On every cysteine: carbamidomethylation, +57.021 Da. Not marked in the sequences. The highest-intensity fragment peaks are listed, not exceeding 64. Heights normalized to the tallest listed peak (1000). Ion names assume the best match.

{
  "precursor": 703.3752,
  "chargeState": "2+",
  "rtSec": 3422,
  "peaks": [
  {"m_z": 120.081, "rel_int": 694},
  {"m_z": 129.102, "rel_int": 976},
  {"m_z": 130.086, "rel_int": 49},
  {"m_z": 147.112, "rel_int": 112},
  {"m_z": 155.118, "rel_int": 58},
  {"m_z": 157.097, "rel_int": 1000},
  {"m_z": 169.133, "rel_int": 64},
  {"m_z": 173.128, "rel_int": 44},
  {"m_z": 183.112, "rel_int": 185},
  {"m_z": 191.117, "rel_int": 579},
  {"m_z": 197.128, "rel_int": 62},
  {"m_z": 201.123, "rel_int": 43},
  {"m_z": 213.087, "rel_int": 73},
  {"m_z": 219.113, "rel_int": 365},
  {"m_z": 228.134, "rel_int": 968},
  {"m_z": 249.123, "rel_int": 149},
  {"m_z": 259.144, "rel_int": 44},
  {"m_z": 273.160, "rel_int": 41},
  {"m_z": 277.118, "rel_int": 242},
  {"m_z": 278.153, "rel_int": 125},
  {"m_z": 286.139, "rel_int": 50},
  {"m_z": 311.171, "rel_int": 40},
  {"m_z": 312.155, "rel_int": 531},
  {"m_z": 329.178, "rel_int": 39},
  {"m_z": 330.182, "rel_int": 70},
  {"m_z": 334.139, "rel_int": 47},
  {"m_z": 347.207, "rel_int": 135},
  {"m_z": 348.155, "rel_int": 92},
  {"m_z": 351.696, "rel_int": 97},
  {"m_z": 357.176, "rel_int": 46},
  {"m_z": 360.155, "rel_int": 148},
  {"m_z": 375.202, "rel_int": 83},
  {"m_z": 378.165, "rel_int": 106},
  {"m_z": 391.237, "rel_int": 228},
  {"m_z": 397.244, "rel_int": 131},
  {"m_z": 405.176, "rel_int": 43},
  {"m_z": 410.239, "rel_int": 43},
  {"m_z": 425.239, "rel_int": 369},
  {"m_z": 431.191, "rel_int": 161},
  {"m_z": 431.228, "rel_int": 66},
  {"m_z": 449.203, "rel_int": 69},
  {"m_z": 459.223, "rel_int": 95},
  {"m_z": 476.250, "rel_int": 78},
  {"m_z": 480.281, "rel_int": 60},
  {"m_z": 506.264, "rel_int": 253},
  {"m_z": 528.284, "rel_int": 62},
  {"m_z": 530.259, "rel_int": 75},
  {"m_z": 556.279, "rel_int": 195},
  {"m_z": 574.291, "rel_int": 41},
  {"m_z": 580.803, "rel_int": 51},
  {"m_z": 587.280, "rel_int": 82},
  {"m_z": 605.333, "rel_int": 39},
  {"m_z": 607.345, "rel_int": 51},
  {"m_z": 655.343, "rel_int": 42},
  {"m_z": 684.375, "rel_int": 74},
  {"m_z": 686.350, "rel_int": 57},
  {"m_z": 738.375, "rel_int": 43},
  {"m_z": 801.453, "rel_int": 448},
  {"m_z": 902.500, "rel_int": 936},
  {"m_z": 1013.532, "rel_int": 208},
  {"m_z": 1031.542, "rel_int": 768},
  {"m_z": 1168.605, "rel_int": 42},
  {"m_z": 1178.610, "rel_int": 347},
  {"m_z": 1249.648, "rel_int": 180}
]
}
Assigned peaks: 147.112 (y1), 278.153 (y2), 391.237 (y3), 506.264 (y4), 605.333 (y5), 351.696 (y6 2+), 801.453 (y7), 902.500 (y8), 1031.542 (y9), 1178.610 (y10), 1249.648 (y11), 157.097 (b2), 228.134 (b3), 375.202 (b4), 130.086 (y1-NH3), 684.375 (y6-H2O), 1013.532 (y9-H2O), 580.803 (y10-H2O 2+), 587.280 (b6-H2O), 686.350 (b7-H2O), 129.102 (a2), 347.207 (a4), 169.133 (internal VP-CO), 173.128 (internal TV-CO), 183.112 (internal TV-H2O), 191.117 (internal AF-CO), 197.128 (internal VP), 201.123 (internal TV), 219.113 (internal AF), 249.123 (internal FE-CO), 277.118 (internal FE), 312.155 (internal PVD), 348.155 (internal AFE), 360.155 (internal DLM), 378.165 (internal FET), 397.244 (internal TVPV), 425.239 (internal PVDL), 449.203 (internal AFET), 459.223 (internal VDLM), 556.279 (internal PVDLM), 120.081 (imm F)
Interpretation: GVAFETVPVDLMK
Probability correct: 0.99
Modifications: none; Monoisotopic mass: 1404.7323 Da; Intensity explained: 90%; Precursor neutral mass: 1404.736 Da

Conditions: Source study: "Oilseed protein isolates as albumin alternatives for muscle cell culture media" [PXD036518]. Sample conditions: organism: Brassica napus; material: rapeseed protein isolate; extract: alkaline extraction, acid precipitation, soluble at pH 7.2, ultrafiltration 3 kDa. Digest: trypsin. Instrument = Orbitrap Exploris 480; fragmentation = HCD.